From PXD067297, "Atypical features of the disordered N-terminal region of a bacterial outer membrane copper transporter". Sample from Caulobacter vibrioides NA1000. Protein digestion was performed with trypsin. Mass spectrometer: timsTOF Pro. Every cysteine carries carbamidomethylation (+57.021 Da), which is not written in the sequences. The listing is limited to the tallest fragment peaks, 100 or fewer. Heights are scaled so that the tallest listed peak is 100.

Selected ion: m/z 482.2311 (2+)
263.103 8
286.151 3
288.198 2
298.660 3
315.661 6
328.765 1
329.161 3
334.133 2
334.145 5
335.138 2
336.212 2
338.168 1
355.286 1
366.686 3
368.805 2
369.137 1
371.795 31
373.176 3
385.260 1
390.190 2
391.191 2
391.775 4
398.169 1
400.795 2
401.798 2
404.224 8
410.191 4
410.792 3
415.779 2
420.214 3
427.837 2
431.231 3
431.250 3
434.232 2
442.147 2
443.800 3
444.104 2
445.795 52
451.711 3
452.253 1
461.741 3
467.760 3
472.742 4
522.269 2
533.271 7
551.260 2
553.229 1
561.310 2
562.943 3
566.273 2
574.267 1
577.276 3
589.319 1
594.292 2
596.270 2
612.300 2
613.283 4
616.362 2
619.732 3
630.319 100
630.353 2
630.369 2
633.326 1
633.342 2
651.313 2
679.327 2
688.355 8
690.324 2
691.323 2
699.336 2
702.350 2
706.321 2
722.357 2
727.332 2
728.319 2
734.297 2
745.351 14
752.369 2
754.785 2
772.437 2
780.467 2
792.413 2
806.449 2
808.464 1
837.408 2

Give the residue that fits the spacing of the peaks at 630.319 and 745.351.
The residue matching the gap of 115.032 is aspartate (D), residue mass 115.027.

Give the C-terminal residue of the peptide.
R (arginine).

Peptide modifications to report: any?
No modification to report.

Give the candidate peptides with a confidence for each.
AFDPETQR 0.98

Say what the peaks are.
404.224: y3, 533.271: y4, 630.319: y5, 315.661: y5^2, 745.351: y6, 373.176: y6^2, 334.145: b3, 286.151: y2-NH3, 612.300: y5-H2O, 613.283: y5-NH3, 727.332: y6-H2O, 728.319: y6-NH3

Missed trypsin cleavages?
No.